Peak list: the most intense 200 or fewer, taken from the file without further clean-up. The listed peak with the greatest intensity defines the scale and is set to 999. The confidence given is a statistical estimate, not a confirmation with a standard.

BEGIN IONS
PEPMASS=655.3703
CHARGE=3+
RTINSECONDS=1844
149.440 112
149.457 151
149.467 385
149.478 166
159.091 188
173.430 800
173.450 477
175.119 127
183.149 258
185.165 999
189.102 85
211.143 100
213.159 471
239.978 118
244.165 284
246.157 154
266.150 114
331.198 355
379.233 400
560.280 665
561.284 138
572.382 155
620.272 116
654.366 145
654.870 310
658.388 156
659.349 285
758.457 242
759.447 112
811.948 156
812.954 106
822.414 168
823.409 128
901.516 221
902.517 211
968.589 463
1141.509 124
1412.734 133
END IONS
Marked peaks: 159.091 -> imm(W) | 185.165 -> a2 | 213.159 -> b2 | 244.165 -> y2 | 331.198 -> y3 | 572.382 -> y5 | 758.457 -> y6 | 811.948 -> y14^2+ | 968.589 -> y8 | 1412.734 -> y12
Suggested sequence: VIEPLNDTNPLWLKSPK (90%)
Modifications: none
Chemical formula: C91H146N22O26
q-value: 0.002
Protein match: Heat shock protein 90 (Heat shock protein HtpG)(High temperature protein G) (htpG, Q18D10)
Location: 242-258

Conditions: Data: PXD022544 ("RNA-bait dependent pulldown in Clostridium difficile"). Sample source (organism): Clostridioides difficile 630. Sample details: strain: 630; material: cell lysate; extract: RNA-bait pull-down eluate (streptavidin beads). Digestion of the proteins employed trypsin. Instrument: Orbitrap Fusion (fragmentation by HCD).